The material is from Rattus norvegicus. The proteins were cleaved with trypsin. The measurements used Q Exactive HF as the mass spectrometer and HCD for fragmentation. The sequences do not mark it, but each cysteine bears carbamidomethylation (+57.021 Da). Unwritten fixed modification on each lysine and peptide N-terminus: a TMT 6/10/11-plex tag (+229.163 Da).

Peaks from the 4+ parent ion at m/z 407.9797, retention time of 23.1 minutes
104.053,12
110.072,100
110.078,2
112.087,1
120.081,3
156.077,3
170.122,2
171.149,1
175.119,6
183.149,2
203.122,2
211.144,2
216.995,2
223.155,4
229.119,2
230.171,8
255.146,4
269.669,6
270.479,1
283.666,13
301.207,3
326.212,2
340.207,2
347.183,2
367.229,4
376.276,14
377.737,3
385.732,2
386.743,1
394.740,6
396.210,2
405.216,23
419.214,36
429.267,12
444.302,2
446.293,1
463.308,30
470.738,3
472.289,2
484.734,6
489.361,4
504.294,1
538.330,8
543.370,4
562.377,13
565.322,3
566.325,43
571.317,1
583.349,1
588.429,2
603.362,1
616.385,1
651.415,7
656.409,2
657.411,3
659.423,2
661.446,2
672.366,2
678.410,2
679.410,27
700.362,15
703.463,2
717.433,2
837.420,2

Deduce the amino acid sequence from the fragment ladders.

The precursor's neutral mass is 1627.890 Da, given m/z 407.9797 and charge 4+.

y ladder (C-terminus first), start = water + proton (19.018):
y1 376.276: +357.258 = K(+229.16)
y2 463.308: +87.032 = S
y3 562.377: +99.069 = V
y4 661.446: +99.069 = V
Between the last y ion and the whole peptide (MH+): 967.45 = an unassigned stretch

b series, read from the N-terminus, beginning at a proton (1.007):
b1 367.229: +366.222 = H with the terminal +229.16
b3 571.317: +204.088 = tentatively F + G, order unknown
b4 700.362: +129.045 = E
b5 837.420: +137.058 = H

b 837.420 plus y 661.446 differs from the neutral mass plus two protons by 131.04 = M

What the steps support is H[204.088]EHMVVSK; they leave the rest open.

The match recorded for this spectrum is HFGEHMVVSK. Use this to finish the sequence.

- FG: calculated 204.090, observed 204.088
The peptide's calculated mass is 1627.891 Da.

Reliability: 99%
Fragment matches: 104.053 immonium M, 110.072 immonium H, 120.081 immonium F, 223.155 y(2)-H2O++, 230.171 whole tag, 367.229 b(1)+, 376.276 y(1)+, 419.214 b(5)++, 463.308 y(2)+, 484.734 b(6)++, 562.377 y(3)+, 571.317 b(3)+, 661.446 y(4)+, 672.366 a(4)+, 700.362 b(4)+, 837.420 b(5)+